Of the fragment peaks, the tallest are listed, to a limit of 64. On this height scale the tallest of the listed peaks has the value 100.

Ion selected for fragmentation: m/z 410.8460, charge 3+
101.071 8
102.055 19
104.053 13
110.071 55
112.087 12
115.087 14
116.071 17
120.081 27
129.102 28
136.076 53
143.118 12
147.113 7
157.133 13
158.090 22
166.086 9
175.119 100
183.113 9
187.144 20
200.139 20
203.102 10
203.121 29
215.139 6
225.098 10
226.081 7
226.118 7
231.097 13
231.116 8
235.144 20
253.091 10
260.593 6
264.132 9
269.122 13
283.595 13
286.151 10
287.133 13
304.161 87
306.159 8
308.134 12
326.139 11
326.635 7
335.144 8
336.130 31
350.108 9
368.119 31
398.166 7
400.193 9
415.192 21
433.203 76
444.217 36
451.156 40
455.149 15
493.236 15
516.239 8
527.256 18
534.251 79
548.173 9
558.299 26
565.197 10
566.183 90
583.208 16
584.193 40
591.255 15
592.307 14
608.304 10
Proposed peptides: {"ESHDDITEER": "secure"}
Formula: C48H75N15O23
Calculated mass: 1229.5160 Da
Termini: one end was not made by the enzyme
Residues whose order the peaks leave open: E1-D5
Fragment assignments:
102.055 a1
110.071 immonium H
112.087 immonium R-NH3
158.090 y1-NH3
175.119 y1
187.144 internal IT-CO
203.102 internal TE-CO
215.139 internal IT
225.098 internal SH
226.081 b4-H2O++
231.097 internal TE
253.091 internal HD
283.595 b5-H2O++
286.151 y2-H2O
287.133 y2-NH3
304.161 y2
336.130 b3-H2O
368.119 internal HDD
415.192 y3-H2O
433.203 y3
451.156 b4-H2O
455.149 internal SHDD
516.239 y4-H2O
534.251 y4
566.183 b5-H2O
584.193 b5

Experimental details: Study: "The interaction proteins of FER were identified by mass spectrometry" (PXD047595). organism=Arabidopsis thaliana. Digestion was done with trypsin. Spectra from Q Exactive Plus, fragmentation method HCD.